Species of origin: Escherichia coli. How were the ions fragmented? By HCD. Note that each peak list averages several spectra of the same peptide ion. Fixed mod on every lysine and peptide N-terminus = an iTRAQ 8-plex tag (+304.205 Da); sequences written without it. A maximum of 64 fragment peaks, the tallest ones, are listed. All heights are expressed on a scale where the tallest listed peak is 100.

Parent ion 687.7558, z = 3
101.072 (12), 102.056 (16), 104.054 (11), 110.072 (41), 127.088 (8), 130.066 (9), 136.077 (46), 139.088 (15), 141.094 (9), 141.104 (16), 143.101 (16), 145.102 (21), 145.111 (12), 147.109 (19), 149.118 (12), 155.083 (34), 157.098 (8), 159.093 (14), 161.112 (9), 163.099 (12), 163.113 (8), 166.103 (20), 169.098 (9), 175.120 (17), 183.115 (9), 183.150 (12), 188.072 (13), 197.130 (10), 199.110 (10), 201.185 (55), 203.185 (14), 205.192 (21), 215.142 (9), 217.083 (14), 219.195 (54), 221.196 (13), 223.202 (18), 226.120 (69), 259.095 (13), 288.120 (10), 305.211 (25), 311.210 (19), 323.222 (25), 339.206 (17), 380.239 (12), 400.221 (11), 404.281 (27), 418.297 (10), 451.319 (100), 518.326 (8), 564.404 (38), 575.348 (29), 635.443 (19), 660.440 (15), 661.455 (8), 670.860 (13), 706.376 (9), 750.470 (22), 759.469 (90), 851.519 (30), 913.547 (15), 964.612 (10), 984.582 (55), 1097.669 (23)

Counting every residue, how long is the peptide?
It has 15 residues.

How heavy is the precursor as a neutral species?
A neutral mass of 2060.246 Da follows from (m/z − 1.00728) × 3.

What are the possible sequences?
{"VNGIAPGAILTDALK": 0.99}

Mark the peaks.
y1 (451.319); b5 (759.469); internal-APG (226.120); b8 (984.582); y2 (564.404); y5 (851.519); b3 (575.348); b1 (404.281); intact tag (305.211); b9 (1097.669); y4 (750.470); y3 (635.443); internal-GIAP (339.206); b7 (913.547); internal-TDA (288.120); b2 (518.326)